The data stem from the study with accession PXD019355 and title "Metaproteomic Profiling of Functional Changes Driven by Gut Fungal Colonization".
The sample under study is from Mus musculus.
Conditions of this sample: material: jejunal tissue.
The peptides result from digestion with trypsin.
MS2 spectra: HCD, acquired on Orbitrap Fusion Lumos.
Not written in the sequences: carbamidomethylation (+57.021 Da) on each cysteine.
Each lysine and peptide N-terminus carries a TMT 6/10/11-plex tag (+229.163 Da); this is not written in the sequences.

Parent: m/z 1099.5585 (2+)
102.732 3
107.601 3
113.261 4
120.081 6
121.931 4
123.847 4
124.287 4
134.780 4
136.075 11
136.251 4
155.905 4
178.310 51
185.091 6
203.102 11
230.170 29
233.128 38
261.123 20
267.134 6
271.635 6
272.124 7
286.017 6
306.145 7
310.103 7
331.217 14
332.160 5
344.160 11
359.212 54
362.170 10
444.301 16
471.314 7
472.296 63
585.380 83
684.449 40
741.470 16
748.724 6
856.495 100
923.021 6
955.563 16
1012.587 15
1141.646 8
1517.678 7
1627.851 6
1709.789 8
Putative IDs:
1) EILVGDVGQTVDDPYTTF 99%
Molecular formula: C96[13C]4H153N20[15N]O34
Precursor error: +1.4 ppm
Matched intensity: 79%
Bond coverage: 9 of 17
Source protein: Cofilin-1 (Cfl1, P18760)
Location: 54-71
Protein's organism: Mus musculus
Cleavage: one end was not made by the enzyme
Order taken from the database: Q9-T16, T17-F18
Assigned peaks: 120.081: imm(F) | 136.075: imm(Y) | 185.091: internal TT-H2O | 203.102: internal TT | 230.170: cleaved tag | 233.128: internal PY-CO | 261.123: internal PY | 267.134: y2 | 272.124: internal VGD | 331.217: a1 | 344.160: internal PYT-H2O | 359.212: b1 | 362.170: internal PYT | 444.301: a2 | 472.296: b2 | 585.380: b3 | 684.449: b4 | 741.470: b5 | 856.495: b6 | 955.563: b7 | 1012.587: b8 | 1709.789: y16-NH3